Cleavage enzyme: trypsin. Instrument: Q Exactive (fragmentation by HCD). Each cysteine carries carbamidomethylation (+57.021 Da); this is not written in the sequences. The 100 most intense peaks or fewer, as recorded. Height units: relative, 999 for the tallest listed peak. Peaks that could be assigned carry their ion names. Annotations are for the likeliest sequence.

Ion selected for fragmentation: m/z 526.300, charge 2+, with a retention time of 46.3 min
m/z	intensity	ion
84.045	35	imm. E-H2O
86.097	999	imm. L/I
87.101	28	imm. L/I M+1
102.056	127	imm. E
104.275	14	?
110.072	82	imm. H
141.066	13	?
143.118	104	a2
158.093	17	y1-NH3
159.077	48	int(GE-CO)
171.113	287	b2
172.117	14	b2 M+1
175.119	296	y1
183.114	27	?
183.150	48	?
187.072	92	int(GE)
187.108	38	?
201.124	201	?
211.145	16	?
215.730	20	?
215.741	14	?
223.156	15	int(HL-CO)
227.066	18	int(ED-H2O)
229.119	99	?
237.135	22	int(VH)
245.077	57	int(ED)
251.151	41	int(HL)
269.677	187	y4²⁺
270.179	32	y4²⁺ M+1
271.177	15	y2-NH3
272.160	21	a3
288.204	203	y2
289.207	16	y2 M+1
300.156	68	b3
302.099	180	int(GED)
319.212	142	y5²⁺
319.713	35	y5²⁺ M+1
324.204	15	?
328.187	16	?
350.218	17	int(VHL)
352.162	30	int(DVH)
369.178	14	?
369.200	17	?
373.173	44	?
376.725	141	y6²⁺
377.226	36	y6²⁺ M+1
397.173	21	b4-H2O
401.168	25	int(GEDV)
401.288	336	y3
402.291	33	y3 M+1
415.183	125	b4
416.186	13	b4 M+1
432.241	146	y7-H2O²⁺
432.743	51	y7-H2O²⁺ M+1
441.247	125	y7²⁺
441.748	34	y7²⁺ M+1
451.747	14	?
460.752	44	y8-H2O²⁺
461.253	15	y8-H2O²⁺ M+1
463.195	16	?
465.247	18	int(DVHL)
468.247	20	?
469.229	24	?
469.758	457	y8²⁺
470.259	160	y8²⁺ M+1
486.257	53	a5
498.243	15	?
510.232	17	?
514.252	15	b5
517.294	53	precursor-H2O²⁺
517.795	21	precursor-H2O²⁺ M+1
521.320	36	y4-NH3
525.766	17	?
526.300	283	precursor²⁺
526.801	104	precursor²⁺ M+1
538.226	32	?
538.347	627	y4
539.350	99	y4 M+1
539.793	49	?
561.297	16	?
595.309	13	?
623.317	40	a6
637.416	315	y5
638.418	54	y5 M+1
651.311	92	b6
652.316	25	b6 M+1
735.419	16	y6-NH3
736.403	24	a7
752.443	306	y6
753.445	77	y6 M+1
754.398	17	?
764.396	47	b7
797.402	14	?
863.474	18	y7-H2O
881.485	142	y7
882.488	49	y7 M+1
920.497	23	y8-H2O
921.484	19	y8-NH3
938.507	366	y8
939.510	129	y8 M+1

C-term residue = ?
Arginine [R].

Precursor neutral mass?
Neutral mass: 1050.585 Da; formula: (m/z − 1.00728) × 2.

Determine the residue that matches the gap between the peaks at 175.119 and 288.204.
The residue matching the gap of 113.085 is leucine or isoleucine (L/I), residue mass 113.084.

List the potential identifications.
* LGEDVHLLR	99%

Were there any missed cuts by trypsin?
No site was missed.

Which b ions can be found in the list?
b2, b3, b4, b5, b6 and b7.

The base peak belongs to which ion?
The m/z 86.097 peak is imm. L/I, meaning the immonium ion of leucine or isoleucine.

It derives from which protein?
Ribonuclease J (rnjB, A0A2L1CB48), residues 429 to 437 (not unique: other genes encoding it, 1).